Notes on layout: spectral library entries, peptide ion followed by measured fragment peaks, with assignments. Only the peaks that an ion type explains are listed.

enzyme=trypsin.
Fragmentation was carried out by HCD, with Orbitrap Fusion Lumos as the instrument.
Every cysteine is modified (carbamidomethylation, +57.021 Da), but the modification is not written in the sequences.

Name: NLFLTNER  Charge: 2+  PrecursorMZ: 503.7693
120.081 342 (immonium F) | 158.093 42 (y1-NH3+) | 175.119 239 (y1+) | 197.129 59 (LT-H2O internal) | 200.140 792 (a2+) |
215.139 48 (LT internal) | 228.135 178 (b2+) | 233.166 99 (LF-CO internal) | 244.094 37 (NE internal) | 261.160 48 (LF internal) |
287.136 36 (y2-NH3+) | 375.203 174 (b3+) | 418.205 52 (y3+) | 519.254 320 (y4+) | 614.331 36 (y5-H2O+) |
632.339 552 (y5+) | 779.408 999 (y6+)
How sure: 0.98

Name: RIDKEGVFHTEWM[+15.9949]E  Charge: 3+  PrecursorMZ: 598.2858
110.072 594 (immonium H) | 120.081 577 (immonium F) | 148.061 338 (y1+) | 159.092 564 (immonium W) | 231.097 275 (y2-CH4SO+) |
295.096 258 (y2+) | 385.220 306 (b3+) | 541.792 451 (b9++) | 576.951 735 (prec-CH4SO+++) | 592.314 243 (b10++) |
647.830 274 (b11-H2O++) | 656.838 999 (b11++) | 749.877 597 (b12++) | 798.445 223 (b7+)
How sure: 0.99